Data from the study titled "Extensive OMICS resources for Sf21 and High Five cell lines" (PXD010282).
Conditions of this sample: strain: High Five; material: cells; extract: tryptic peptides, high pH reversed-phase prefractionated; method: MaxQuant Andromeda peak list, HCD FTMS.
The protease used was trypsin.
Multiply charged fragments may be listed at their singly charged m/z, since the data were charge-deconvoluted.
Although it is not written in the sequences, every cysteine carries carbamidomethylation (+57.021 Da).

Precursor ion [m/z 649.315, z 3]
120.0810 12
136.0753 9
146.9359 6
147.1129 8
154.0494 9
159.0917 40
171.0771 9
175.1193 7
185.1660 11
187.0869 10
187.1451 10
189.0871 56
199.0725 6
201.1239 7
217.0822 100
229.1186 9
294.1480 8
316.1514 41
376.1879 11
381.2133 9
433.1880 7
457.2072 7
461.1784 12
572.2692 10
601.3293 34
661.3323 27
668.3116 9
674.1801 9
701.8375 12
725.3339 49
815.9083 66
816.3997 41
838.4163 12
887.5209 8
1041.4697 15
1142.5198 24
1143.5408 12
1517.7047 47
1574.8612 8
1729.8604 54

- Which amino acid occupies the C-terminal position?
  Lysine, symbol K.

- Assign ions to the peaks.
  217.0822: b2
815.9083: y13 2+
189.0871: a2
1729.8604: y14
1517.7047: y12
316.1514: b3
1142.5198: y9
1041.4697: y8
701.8375: y11 2+
120.0810: imm. F
376.1879: int. IDF
229.1186: int. EV
381.2133: y3
147.1129: y1
201.1239: int. EV-CO
199.0725: b2-H2O

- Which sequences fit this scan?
  1) SEVIDFITHEQEHFSK (99%)

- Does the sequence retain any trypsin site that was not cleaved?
  No.

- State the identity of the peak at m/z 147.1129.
  The m/z 147.1129 peak is y1, meaning the last residue (K), charge 1+.

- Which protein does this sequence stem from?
  Uncharacterized protein LOC113501861 isoform X1 (LOC113501861, A0A7E5WE51, Trichoplusia ni), residues 1319 to 1334.